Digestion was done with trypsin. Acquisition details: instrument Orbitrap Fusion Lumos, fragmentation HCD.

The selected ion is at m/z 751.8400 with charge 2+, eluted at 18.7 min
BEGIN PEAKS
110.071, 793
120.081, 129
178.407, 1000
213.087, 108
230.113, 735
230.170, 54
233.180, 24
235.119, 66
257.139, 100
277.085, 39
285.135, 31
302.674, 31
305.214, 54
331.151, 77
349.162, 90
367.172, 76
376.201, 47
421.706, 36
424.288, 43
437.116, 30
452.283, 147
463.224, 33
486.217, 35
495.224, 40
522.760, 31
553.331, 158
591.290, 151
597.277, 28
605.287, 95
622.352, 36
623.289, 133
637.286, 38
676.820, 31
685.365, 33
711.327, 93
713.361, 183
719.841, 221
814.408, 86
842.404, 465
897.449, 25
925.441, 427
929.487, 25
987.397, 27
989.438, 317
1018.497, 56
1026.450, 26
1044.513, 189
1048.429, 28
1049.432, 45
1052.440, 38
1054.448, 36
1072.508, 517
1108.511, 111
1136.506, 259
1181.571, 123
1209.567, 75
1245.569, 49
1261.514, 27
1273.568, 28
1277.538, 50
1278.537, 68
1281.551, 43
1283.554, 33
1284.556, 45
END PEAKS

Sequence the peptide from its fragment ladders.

The precursor has m/z 751.8400 and charge 2+, which gives a neutral mass of 1501.665 Da.

b series, N-terminal end first, starting from the mass of a proton (1.007):
b1 452.283: +451.276 = F with the terminal +304.21
b2 553.331: +101.048 = T
b3 713.361: +160.030 = C(+57.02)
b4 842.404: +129.043 = E
b5 989.438: +147.034 = M(+15.99)
b6 1136.506: +147.068 = F
b7 1273.568: +137.062 = H
Whole peptide (MH+, less water) minus the last b ion: 211.09 = a gap consistent with N + P

Sequence with mass gaps: (+304.21)-FTC(+57.02)EM(+15.99)FH<gap 211.09>.

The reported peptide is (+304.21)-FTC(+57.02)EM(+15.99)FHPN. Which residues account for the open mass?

211.09: PN, 211.096 by calculation
The whole peptide comes to 1501.665 Da, against 1501.665 measured.

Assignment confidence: very strong, 99%
Annotated peaks:
mz,ion
110.071,immonium H
120.081,immonium F
213.087,y2-17
230.113,y2
235.119,internal HP
257.139,internal FH-28
277.085,internal EM(+15.99)
285.135,internal FH
305.214,cleaved tag
349.162,y3-18
367.172,y3
424.288,a1
437.116,internal C(+57.02)EM(+15.99)
452.283,b1
553.331,b2
597.277,y5-64
637.286,b7^2+
685.365,a3
713.361,b3
719.841,precursor-64^2+
814.408,a4
842.404,b4
925.441,b5-64
987.397,y8-64
989.438,b5
1072.508,b6-64
1108.511,a6
1136.506,b6
1209.567,b7-64
1245.569,a7
1273.568,b7